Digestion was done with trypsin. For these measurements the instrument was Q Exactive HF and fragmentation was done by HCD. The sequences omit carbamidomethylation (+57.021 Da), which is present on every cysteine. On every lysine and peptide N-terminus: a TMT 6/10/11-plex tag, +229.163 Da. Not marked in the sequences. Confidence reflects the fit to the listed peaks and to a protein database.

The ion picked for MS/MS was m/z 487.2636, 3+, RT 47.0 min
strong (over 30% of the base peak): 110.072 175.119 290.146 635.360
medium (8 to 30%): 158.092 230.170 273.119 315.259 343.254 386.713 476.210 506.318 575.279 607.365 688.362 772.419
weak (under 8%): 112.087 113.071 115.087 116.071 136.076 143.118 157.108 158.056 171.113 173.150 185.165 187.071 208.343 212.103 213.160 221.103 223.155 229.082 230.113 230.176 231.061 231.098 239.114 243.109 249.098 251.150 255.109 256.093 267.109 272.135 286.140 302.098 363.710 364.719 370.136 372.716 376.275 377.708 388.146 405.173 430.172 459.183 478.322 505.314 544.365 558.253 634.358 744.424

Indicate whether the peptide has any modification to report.
Modifications to report: none.

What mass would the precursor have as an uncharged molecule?
Applying (m/z − 1.00728) × 3 yields 1458.769 Da.

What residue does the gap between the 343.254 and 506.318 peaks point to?
For a gap of 163.064, the match is tyrosine (Y), with residue mass 163.063.

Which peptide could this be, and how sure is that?
#1 LYEHIVADDR (0.99)

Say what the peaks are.
175.12 [y1]; 290.15 [y2]; 405.17 [y3]; 476.21 [y4]; 575.28 [y5]; 688.36 [y6]; 343.25 [b1]; 506.32 [b2]; 635.36 [b3]; 772.42 [b4]; 386.71 [b4^2]; 157.11 [y1-H2O]; 158.09 [y1-NH3]; 272.14 [y2-H2O]; 273.12 [y2-NH3]; 388.15 [y3-NH3]; 459.18 [y4-NH3]; 558.25 [y5-NH3]; 377.71 [b4-H2O^2]; 315.26 [a1]; 478.32 [a2]; 607.37 [a3]; 744.42 [a4]; 143.12 [VA-CO internal]; 171.11 [VA internal]; 185.17 [IV-CO internal]; 187.07 [AD internal]; 213.16 [IV internal]; 223.16 [HI-CO internal]; 231.06 [DD internal]; 239.11 [EH-CO internal]; 249.10 [EH-H2O internal]; 251.15 [HI internal]; 267.11 [EH internal]; 286.14 [VAD internal]; 302.10 [ADD internal]; 430.17 [YEH internal]; 110.07 [immonium H]; 112.09 [immonium R-NH3]; 136.08 [immonium Y]; 230.17 [whole tag]

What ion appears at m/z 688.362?
The peak at m/z 688.362 belongs to y6, i.e. the last 6 residues (IVADDR), charge 1+.